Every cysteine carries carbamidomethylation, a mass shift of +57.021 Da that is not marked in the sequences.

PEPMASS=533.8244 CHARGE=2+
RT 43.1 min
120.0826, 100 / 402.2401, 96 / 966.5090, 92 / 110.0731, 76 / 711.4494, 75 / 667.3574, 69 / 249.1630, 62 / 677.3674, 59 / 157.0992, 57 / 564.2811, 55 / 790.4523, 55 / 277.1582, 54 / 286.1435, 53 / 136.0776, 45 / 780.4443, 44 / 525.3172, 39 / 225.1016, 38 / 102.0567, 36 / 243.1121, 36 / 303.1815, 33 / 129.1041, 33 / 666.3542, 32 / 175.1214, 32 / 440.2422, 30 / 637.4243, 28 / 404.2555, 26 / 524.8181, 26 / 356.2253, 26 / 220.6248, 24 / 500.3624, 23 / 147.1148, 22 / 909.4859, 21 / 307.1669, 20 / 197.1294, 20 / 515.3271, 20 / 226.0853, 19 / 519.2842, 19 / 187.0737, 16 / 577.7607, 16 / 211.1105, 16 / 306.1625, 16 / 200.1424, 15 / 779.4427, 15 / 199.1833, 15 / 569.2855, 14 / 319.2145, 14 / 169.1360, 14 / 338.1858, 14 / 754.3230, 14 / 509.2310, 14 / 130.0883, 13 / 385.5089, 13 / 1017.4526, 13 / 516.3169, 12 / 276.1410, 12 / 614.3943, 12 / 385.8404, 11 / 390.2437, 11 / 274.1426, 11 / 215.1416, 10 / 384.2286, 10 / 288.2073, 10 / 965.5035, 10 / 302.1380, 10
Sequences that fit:
  QNLPVLPGTK (secure, 99%)
Molecular formula: C48H83N13O14
Calculated monoisotopic mass: 1065.6182 Da
Mass error: +15.0 ppm
Intensity explained: 27%
Bonds covered: 6 of 9
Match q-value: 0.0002
Assignments:
147.1148  y1
402.2401  y4
515.3271  y5
614.3943  y6
711.4494  y7
356.2253  y7++
243.1121  b2
129.1041  y1-H2O
130.0883  y1-NH3
384.2286  y4-H2O
249.1630  y5-H2O++
404.2555  y8-NH3++
225.1016  b2-H2O
226.0853  b2-NH3
338.1858  b3-H2O
524.8181  parent-H2O++
Likely also present: VGEIFDGTVK (2+, m/z 532.79): b2 157.0992, b3 286.1435, y5 519.2842, y6 666.3542, y7 779.4427, y9 965.5035

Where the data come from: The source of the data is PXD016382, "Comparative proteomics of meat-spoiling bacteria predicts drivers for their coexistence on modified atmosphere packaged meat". Conditions of this sample: material: bacterial cells; medium: meat simulation medium; time: exponential growth phase. Digested with trypsin. Instrument: Q Exactive HF-X; fragmentation: HCD.